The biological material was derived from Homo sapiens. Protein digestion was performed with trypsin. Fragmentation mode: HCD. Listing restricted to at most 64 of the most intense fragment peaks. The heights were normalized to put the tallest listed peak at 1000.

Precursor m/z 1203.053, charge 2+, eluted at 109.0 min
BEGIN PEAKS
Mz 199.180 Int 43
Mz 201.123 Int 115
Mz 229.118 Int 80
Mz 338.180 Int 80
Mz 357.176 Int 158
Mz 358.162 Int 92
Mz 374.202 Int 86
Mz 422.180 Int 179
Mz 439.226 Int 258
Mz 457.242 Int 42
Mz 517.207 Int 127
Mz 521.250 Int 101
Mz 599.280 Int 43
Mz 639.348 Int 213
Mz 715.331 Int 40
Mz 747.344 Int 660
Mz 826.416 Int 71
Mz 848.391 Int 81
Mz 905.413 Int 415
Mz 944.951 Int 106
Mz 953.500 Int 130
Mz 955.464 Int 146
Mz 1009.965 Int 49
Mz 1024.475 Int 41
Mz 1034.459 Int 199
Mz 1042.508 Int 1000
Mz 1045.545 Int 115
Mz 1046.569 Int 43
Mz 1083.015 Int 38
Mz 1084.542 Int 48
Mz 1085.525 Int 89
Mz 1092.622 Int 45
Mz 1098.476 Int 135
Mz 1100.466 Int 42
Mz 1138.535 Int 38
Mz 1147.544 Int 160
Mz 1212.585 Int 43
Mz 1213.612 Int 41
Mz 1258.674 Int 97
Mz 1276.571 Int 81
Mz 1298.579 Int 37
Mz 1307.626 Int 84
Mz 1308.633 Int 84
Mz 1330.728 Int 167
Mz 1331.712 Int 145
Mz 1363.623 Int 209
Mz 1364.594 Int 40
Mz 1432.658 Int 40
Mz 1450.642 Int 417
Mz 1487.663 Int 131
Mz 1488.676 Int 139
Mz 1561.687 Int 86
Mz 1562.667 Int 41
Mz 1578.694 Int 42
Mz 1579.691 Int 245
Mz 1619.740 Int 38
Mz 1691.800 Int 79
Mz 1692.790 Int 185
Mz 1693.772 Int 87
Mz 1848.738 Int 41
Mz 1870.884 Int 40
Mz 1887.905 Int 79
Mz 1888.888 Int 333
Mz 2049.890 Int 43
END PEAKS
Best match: DLQC[Carbamidomethyl]PVLQ[Deamidated]SSELEGTPEVSC[Carbamidomethyl]R (99%)
Molecular formula: C98H161N27O39S2
Matched intensity: 51%
Cleavages seen: 15 of 20
Measured neutral mass: 2404.091 Da
Stretches of unproven order: D1-L2, P5-V6, P16-E17, S19-R21
Labelled peaks:
BEGIN PEAKS
Mz 199.180 Int 43 = unknown
Mz 201.123 Int 115 = a2+
Mz 229.118 Int 80 = b2+
Mz 338.180 Int 80 = unknown
Mz 357.176 Int 158 = b3+
Mz 358.162 Int 92 = unknown
Mz 374.202 Int 86 = unknown
Mz 422.180 Int 179 = y3+
Mz 439.226 Int 258 = unknown
Mz 457.242 Int 42 = unknown
Mz 517.207 Int 127 = b4+
Mz 521.250 Int 101 = y4+
Mz 599.280 Int 43 = unknown
Mz 639.348 Int 213 = unknown
Mz 715.331 Int 40 = unknown
Mz 747.344 Int 660 = y6+
Mz 826.416 Int 71 = b7+
Mz 848.391 Int 81 = y7+
Mz 905.413 Int 415 = y8+
Mz 944.951 Int 106 = y17++
Mz 953.500 Int 130 = unknown
Mz 955.464 Int 146 = b8+
Mz 1009.965 Int 49 = unknown
Mz 1024.475 Int 41 = b9-H2O+
Mz 1034.459 Int 199 = y9+
Mz 1042.508 Int 1000 = unknown
Mz 1045.545 Int 115 = unknown
Mz 1046.569 Int 43 = unknown
Mz 1083.015 Int 38 = unknown
Mz 1084.542 Int 48 = unknown
Mz 1085.525 Int 89 = unknown
Mz 1092.622 Int 45 = unknown
Mz 1098.476 Int 135 = unknown
Mz 1100.466 Int 42 = unknown
Mz 1138.535 Int 38 = unknown
Mz 1147.544 Int 160 = y10+
Mz 1212.585 Int 43 = unknown
Mz 1213.612 Int 41 = unknown
Mz 1258.674 Int 97 = unknown
Mz 1276.571 Int 81 = y11+
Mz 1298.579 Int 37 = unknown
Mz 1307.626 Int 84 = unknown
Mz 1308.633 Int 84 = unknown
Mz 1330.728 Int 167 = unknown
Mz 1331.712 Int 145 = unknown
Mz 1363.623 Int 209 = y12+
Mz 1364.594 Int 40 = unknown
Mz 1432.658 Int 40 = unknown
Mz 1450.642 Int 417 = y13+
Mz 1487.663 Int 131 = unknown
Mz 1488.676 Int 139 = unknown
Mz 1561.687 Int 86 = y14-H2O+
Mz 1562.667 Int 41 = y14-NH3+
Mz 1578.694 Int 42 = unknown
Mz 1579.691 Int 245 = y14+
Mz 1619.740 Int 38 = unknown
Mz 1691.800 Int 79 = unknown
Mz 1692.790 Int 185 = y15+
Mz 1693.772 Int 87 = unknown
Mz 1848.738 Int 41 = unknown
Mz 1870.884 Int 40 = y17-H2O+
Mz 1887.905 Int 79 = unknown
Mz 1888.888 Int 333 = y17+
Mz 2049.890 Int 43 = unknown
END PEAKS